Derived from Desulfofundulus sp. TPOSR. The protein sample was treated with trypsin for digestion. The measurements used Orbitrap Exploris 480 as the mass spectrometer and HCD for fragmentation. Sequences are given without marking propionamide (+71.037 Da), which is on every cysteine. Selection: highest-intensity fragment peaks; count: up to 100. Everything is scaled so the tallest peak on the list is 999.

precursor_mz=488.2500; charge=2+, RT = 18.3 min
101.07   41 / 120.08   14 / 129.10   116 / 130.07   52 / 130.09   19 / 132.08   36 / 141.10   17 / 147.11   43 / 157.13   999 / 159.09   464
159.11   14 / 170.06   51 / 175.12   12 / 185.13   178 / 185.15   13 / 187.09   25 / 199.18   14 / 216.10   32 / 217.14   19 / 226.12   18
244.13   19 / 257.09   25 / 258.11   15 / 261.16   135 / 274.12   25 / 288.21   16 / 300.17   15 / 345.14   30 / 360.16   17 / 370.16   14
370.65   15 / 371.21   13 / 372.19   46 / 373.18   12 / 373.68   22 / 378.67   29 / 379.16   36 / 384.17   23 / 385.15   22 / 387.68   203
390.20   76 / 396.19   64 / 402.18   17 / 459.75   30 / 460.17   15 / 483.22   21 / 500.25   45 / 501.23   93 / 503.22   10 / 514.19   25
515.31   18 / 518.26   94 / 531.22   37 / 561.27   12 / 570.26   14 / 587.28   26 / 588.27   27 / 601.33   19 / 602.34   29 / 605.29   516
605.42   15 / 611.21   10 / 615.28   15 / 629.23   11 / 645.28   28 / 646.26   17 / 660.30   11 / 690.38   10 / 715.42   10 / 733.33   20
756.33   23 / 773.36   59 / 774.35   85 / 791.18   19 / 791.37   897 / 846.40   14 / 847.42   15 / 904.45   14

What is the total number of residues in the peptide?
Residues: 8.

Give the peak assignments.
y1 147.11, y2 261.16, y3 390.20, y4 518.26, y5 605.29, y6 791.37, y6++ 396.19, y7 904.45, b2 185.13, b3 371.21, y1-H2O 129.10, y1-NH3 130.09, y2-NH3 244.13, y4-H2O 500.25, y4-NH3 501.23, y5-H2O 587.28, y5-NH3 588.27, y6-H2O 773.36, y6-NH3 774.35, y6-NH3++ 387.68, a2 157.13, internal SQ 216.10, internal QE 258.11, internal WS 274.12, internal IW 300.17, internal SQE 345.14, internal WSQ-H2O 384.17, internal WSQ 402.18, internal WSQE 531.22, imm(Q) 101.07, imm(W) 159.09

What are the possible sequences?
1) AIWSQENK (0.99)

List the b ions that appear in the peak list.
b2 and b3.

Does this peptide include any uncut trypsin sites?
Zero.

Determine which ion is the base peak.
The identity of the m/z 157.13 peak is a2: the first 2 residues (AI), charge 1+, minus CO.